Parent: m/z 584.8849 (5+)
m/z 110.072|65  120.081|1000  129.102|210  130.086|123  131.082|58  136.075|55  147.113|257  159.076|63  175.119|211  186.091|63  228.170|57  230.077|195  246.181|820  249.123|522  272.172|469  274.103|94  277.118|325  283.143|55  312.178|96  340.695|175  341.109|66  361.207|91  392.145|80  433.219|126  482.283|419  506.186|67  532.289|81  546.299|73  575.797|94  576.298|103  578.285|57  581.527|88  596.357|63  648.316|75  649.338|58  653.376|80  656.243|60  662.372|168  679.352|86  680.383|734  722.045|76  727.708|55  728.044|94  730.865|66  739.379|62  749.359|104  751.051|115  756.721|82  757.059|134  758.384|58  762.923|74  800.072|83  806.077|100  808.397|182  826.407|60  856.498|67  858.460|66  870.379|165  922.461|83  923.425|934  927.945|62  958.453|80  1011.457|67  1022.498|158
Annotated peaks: 175.119 y1, 312.178 y2, 482.283 y4, 680.383 y6, 340.695 y6++, 727.708 y19+++, 756.721 y20+++, 277.118 b2, 392.145 b3, 506.186 b4, 662.372 y6-H2O, 249.123 a2, 110.072 immonium H, 120.081 immonium F, 728.044 y19+++ M+1, 757.059 y20+++ M+1
Sequences that fit: {"FEDNFSSMNLDKKINSQNQPTGIHR": "90%"}
Mods: none; Elemental formula: C124H194N38O42S; Monoisotopic mass: 2919.3934 Da; Bonds covered: 9 of 24; Protein: Inositol polyphosphate 5-phosphatase OCRL (OCRL, Q01968); Protein's organism: Homo sapiens; Order not shown by the fragments: F1-E2, S7-Q19, P20-T21, G22-I23

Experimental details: Species sampled: Homo sapiens. Fragmentation type: HCD.